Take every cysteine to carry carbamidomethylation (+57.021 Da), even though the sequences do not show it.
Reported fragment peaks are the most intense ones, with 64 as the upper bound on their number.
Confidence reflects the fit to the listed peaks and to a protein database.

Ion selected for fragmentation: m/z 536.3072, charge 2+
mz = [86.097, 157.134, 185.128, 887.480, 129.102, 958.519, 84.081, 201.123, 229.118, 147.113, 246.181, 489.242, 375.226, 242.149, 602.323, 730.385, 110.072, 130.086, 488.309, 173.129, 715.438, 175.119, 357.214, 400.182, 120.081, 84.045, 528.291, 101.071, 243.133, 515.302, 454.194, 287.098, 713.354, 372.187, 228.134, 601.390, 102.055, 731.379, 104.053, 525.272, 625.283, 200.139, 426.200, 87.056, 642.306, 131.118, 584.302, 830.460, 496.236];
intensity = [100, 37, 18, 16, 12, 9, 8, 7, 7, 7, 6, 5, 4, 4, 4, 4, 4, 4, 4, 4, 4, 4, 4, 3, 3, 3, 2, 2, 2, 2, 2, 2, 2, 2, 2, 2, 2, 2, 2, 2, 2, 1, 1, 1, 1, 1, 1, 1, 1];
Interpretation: LAGDNLLEVK
ID confidence: almost certain
Modified residues: none
Chemical formula: C47H82N12O16
Backbone bonds with an ion: 9 of 9
From protein: Calponin-homology (CH) domain-containing protein (NEMVEDRAFT_v1g239614, A7RNL3)
Taxon: Nematostella vectensis
Order taken from the database: none
Ions assigned: immonium E-H2O at 84.045, immonium K-NH3 at 84.081, immonium L/I at 86.097, immonium N at 87.056, immonium E at 102.055, y1-H2O at 129.102, y1-NH3 at 130.086, y1 at 147.113, a2 at 157.134, b2 at 185.128, int(NL-CO) at 200.139, int(EV-CO) at 201.123, int(NL) at 228.134, int(EV) at 229.118, b3 at 242.149, int(LE) at 243.133, y2 at 246.181, int(GDN) at 287.098, y3-H2O at 357.214, y3 at 375.226, int(GDNL) at 400.182, b5-NH3 at 454.194, y4 at 488.309, b6 at 584.302, y5 at 601.390, y6 at 715.438, y7 at 830.460, y8 at 887.480, y9 at 958.519

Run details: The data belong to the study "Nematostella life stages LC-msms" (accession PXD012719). Derived from Nematostella vectensis. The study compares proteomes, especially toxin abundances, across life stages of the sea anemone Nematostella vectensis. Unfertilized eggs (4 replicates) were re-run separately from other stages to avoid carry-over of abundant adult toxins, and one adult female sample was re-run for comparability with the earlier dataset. For digestion, trypsin was used. Which instrument and fragmentation? Q Exactive and HCD.